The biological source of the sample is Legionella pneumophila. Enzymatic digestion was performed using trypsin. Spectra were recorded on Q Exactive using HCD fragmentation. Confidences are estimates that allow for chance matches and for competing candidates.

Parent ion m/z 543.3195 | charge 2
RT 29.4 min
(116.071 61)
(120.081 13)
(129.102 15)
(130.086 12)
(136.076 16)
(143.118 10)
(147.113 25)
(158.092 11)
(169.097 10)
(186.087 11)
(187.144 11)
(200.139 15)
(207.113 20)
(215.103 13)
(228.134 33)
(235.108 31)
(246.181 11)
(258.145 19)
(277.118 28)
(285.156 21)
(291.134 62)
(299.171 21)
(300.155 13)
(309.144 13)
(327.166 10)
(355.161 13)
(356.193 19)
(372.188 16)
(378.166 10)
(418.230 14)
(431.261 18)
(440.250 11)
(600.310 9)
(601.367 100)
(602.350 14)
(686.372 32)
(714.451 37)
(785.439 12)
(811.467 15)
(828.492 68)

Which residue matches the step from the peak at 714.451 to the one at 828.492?
Gap of 114.041 observed, consistent with residue mass 114.043 for asparagine (N).

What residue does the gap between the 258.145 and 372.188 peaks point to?
The gap amounts to 114.043; the matching residue is asparagine (N) at residue mass 114.043.

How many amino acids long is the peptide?
11 residues in total.

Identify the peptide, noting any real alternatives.
SGINLGINAVK, probability 0.99

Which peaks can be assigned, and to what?
y1-H2O+ = 129.10, y1-NH3+ = 130.09, y1+ = 147.11, y2+ = 246.18, b3+ = 258.15, GIN internal = 285.16, INA internal = 299.17, b4-NH3+ = 355.16, GINA internal = 356.19, b4+ = 372.19, y4+ = 431.26, y6+ = 601.37, y7+ = 714.45, y8-NH3+ = 811.47, y8+ = 828.49

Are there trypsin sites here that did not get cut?
Zero missed sites.

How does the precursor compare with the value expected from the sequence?
With a calculated m/z of 543.3193, the error comes to +0.4 ppm.